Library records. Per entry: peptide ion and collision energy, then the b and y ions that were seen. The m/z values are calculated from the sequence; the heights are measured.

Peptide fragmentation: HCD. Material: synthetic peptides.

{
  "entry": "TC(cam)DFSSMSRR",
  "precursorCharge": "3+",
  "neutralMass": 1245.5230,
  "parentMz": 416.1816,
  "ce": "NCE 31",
  "ions": [[175.12, 25, "y1"], [262.09, 6, "b2"], [318.67, 9, "y5++"], [362.18, 22, "y6++"], [377.11, 1, "b3"], [418.25, 1, "y3"], [435.72, 88, "y7++"], [493.23, 100, "y8++"], [573.24, 75, "y9++"], [636.32, 4, "y5"], [723.36, 4, "y6"]]
}

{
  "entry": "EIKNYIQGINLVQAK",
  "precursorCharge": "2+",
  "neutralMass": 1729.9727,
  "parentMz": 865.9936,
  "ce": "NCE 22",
  "ions": [[346.21, 43, "y3"], [485.27, 14, "b4"], [648.34, 29, "b5"], [672.40, 29, "y6"], [744.93, 100, "y13++"], [761.42, 29, "b6"], [801.47, 43, "y14++"], [842.51, 57, "y8"], [889.48, 29, "b7"], [970.57, 71, "y9"], [1059.58, 14, "b9"], [1083.65, 43, "y10"], [1246.72, 29, "y11"], [1360.76, 57, "y12"], [1385.78, 14, "b12"]]
}

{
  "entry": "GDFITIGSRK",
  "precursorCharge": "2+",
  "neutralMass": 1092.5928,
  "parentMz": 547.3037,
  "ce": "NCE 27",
  "ions": [[147.11, 8, "y1"], [320.12, 51, "b3"], [331.20, 7, "y6++"], [387.75, 16, "y7++"], [390.25, 5, "y3"], [433.21, 11, "b4"], [447.27, 38, "y4"], [461.28, 39, "y8++"], [518.79, 3, "y9++"], [534.26, 10, "b5"], [560.35, 31, "y5"], [661.40, 100, "y6"], [774.48, 21, "y7"], [921.55, 3, "y8"]]
}

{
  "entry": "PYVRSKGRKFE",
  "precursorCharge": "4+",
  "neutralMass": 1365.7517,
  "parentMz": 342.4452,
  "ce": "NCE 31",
  "ions": [[148.06, 22, "y1"], [258.65, 1, "b4++"], [261.12, 3, "b2"], [295.13, 3, "y2"], [318.68, 2, "y5++"], [358.22, 3, "b9+++"], [369.55, 20, "y9+++"], [423.22, 1, "y3"], [423.91, 100, "y10+++"], [426.24, 3, "y7++"], [472.77, 4, "b8++"], [504.29, 11, "y8++"], [553.83, 44, "y9++"], [636.35, 9, "y5"], [851.47, 2, "y7"]]
}

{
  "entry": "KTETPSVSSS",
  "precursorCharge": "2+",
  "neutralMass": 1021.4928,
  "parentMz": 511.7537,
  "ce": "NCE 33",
  "ions": [[106.05, 46, "y1"], [193.08, 88, "y2"], [280.11, 27, "y3"], [359.19, 12, "b3"], [460.24, 37, "b4"], [644.33, 85, "b6"], [743.39, 100, "b7"], [830.43, 46, "b8"], [917.46, 12, "b9"]]
}

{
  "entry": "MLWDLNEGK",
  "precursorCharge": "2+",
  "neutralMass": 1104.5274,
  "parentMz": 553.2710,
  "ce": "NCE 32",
  "ions": [[147.11, 2, "y1"], [204.13, 10, "y2"], [245.13, 23, "b2"], [333.18, 8, "y3"], [431.21, 4, "b3"], [447.22, 16, "y4"], [487.75, 2, "y8++"], [546.24, 1, "b4"], [560.30, 28, "y5"], [675.33, 47, "y6"], [861.41, 100, "y7"], [974.49, 19, "y8"]]
}